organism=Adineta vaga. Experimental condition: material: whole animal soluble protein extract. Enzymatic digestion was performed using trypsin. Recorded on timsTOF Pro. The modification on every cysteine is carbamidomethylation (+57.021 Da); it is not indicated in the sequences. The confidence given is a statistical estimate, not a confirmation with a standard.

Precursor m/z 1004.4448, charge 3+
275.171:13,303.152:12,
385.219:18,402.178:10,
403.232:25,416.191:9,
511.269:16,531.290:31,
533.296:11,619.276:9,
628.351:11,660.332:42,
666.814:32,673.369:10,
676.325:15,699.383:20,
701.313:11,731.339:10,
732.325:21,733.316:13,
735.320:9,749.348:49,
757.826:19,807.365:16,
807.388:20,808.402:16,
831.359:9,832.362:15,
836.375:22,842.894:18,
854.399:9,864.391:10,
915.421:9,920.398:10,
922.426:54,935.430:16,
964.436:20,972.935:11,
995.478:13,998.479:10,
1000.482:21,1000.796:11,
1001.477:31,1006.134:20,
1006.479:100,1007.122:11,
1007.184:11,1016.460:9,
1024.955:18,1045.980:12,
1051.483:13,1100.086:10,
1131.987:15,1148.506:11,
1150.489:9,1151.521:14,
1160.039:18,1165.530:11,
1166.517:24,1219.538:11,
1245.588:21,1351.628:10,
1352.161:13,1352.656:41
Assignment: no reliable match
Neutral mass: 3010.313 Da